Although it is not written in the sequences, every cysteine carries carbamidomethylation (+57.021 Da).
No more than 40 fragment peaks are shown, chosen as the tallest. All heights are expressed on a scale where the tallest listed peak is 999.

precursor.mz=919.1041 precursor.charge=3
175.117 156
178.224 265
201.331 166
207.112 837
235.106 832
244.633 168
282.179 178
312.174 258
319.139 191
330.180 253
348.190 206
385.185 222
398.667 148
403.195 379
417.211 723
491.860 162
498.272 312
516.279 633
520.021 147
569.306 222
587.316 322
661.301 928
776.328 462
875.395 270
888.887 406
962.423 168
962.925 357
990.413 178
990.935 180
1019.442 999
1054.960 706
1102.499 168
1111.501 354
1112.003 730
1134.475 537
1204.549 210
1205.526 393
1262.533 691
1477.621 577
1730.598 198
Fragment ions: 175.117 -> y1 +R, 312.174 -> y2 +H, 661.301 -> y5 +YGE, 776.328 -> y6 +D, 875.395 -> y7 +V, 990.413 -> y8 +D, 1134.475 -> y10 +GS, 1262.533 -> y12 +GA, 1477.621 -> y14 +NT, 888.887 -> y17(2+) +GIE, 962.423 -> y18(2+) +F, 990.935 -> y19(2+) +G, 1019.442 -> y20(2+) +G, 1054.960 -> y21(2+) +A, 1111.501 -> y22(2+) +I, 1204.549 -> y24(2+) +SV, 235.106 -> b2 +SF, 348.190 -> b3 +I, 1102.499 -> y22-H2O(2+), 330.180 -> b3-H2O, 417.211 -> b4-H2O, 516.279 -> b5-H2O, 207.112 -> a2, 319.139 -> internal-GGFG, 962.925 -> y18(2+) 13C, 1112.003 -> y22(2+) 13C
Top candidate: SFISVIAGGFGIENTGAGSDVDYGEHR (prob. 0.99)
PTMs: none; Formula: C120H179N33O42; Calculated mass: 2754.2885 Da; Mass error: +0.7 ppm; Bond coverage: 17 of 26; Protein: NAD(P) transhydrogenase subunit beta (MSMEI_0105, I7FVJ9); Residues: 278-304; Order not shown by the fragments: S1-F2, S4-V5, G11-E13, N14-T15, G16-A17, G18-S19, Y23-E25

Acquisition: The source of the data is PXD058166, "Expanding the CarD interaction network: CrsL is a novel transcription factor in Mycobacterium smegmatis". The sample is from Mycolicibacterium smegmatis. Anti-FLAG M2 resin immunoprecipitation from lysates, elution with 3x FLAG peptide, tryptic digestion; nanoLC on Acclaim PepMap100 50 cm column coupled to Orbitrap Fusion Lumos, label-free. The sample: material: cells; genotype: ApeB-FLAG; treatment: anhydrotetracycline induction; dose: 10 ng/mL anhydrotetracycline; time: stationary phase (24 h); medium: Middlebrook 7H9 with 0.2% glycerol and 0.05% Tween 80; extract: anti-FLAG immunoprecipitation eluate. Cleaved with trypsin. Precursors were fragmented using HCD; instrument: Orbitrap Fusion Lumos.